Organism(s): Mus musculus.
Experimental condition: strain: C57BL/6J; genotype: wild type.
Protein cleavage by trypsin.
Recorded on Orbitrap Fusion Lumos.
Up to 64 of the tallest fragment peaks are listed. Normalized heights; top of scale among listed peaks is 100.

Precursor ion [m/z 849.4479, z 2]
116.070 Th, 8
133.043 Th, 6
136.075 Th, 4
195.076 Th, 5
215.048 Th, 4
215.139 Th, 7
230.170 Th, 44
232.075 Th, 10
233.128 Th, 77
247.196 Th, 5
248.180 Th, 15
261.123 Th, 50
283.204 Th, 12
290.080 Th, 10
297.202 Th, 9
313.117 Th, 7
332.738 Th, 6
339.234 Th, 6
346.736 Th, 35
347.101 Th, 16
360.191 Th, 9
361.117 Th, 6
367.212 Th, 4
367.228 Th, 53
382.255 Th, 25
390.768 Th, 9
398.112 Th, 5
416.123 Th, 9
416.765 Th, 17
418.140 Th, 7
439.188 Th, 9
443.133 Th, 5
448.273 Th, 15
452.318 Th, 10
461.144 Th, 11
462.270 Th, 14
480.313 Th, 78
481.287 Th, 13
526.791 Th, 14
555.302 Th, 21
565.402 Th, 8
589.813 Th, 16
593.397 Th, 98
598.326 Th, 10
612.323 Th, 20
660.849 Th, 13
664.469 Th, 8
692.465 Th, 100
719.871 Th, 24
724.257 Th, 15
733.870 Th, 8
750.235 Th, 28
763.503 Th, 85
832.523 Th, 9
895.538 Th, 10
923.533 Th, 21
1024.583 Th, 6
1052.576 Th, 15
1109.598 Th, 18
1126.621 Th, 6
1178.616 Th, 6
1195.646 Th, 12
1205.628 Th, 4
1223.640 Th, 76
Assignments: 116.070: y1; 133.043: immonium C(cam); 136.075: immonium Y; 215.139: y2; 230.170: intact tag; 232.075: int AC[+57.0215]; 233.128: int PY-28; 261.123: int PY; 290.080: int C[+57.0215]E; 339.234: a1; 347.101: int C[+57.0215]EG; 360.191: y3-18; 361.117: int AC[+57.0215]E; 367.228: b1; 418.140: int AC[+57.0215]EG; 452.318: a2; 461.144: int C[+57.0215]EGN; 462.270: b6^2; 480.313: b2; 526.791: b7^2; 555.302: b8^2; 565.402: a3; 593.397: b3; 612.323: b9^2; 660.849: b10^2; 664.469: a4; 692.465: b4; 733.870: b11-17^2; 763.503: b5; 895.538: a6; 923.533: b6; 1024.583: a7; 1052.576: b7; 1109.598: b8; 1195.646: a9; 1205.628: b9-18; 1223.640: b9
Call: [+229.1629]-HIIVAC[+57.0215]EGNPYVP
Chance of being right: 99%
Elemental formula: C74[13C]4H121N18[15N]O21S | Calculated monoisotopic mass: 1696.8810 Da | Share of listed intensity explained: 75% | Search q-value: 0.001 | Termini: one end was not made by the enzyme